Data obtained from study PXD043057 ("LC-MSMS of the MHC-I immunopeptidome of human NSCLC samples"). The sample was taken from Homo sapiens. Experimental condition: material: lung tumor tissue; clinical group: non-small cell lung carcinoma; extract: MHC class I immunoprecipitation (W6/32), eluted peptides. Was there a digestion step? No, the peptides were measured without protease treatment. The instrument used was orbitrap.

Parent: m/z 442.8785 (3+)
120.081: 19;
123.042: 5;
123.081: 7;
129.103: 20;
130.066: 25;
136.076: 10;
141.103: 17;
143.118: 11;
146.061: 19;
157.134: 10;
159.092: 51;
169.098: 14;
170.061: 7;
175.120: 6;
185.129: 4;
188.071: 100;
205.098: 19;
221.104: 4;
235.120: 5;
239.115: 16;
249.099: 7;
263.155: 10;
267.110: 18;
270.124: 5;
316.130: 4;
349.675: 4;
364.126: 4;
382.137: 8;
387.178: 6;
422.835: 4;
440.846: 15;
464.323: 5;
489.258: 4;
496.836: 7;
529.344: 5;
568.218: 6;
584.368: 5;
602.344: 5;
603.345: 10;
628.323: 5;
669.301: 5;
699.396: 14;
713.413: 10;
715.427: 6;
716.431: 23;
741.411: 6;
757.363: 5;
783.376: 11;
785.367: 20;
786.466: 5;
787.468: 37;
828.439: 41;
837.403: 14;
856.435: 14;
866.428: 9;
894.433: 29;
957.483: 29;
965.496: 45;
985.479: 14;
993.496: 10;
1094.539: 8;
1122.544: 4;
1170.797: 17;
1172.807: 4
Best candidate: HEDWIRGVEW, very high
PTMs: none; Formula: C61H83N17O17; Monoisotopic mass: 1325.6153 Da; Precursor mass error: -1.2 ppm; Protein's organism: Homo sapiens; Observed mass: 1325.614 Da; Order not shown by the fragments: H1-E2, I5-R6
Explained peaks: 159.092 imm W | 965.496 a8 | 894.433 b7 | 205.098 y1 | 267.110 b2 | 239.115 a2 | 837.403 b6 | 993.496 b8 | 866.428 a7 | 1094.539 a9 | 382.137 b3 | 249.099 b2-H2O | 741.411 y6-H2O | 568.218 b4 | 628.323 y5-H2O | 364.126 b3-H2O | 1122.544 b9 | 316.130 y2-H2O